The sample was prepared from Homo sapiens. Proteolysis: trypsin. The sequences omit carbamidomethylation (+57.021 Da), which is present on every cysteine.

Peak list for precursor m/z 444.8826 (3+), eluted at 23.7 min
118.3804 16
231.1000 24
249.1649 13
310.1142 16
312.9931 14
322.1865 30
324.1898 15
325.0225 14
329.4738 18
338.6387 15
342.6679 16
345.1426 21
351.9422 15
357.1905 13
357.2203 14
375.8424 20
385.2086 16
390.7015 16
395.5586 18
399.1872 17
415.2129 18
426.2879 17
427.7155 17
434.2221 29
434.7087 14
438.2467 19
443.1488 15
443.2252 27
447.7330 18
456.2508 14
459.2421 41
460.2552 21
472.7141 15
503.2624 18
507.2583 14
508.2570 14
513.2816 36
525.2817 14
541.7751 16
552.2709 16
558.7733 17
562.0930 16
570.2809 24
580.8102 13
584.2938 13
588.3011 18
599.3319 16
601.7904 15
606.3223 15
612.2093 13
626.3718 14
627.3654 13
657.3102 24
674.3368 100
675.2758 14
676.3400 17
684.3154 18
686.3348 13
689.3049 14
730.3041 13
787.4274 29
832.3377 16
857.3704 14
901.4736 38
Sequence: SNTENLSQHFR
Probability: 98%
Modified residues: none | Calculated mass: 1331.6218 Da | Share of listed intensity explained: 30% | Backbone bonds with an ion: 5 of 10 | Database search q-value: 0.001 | Taxon: Homo sapiens | Precursor neutral mass: 1331.626 Da | Order not shown by the fragments: S1-E4, S7-Q8, F10-R11
Peak annotations:
m/z 322.1865: y2
m/z 459.2421: y3
m/z 674.3368: y5
m/z 787.4274: y6
m/z 901.4736: y7
m/z 570.2809: y4-NH3
m/z 657.3102: y5-NH3
m/z 385.2086: y6-H2O²⁺
m/z 857.3704: b8-NH3
m/z 345.1426: internal-NTE
m/z 443.2252: internal-NLSQ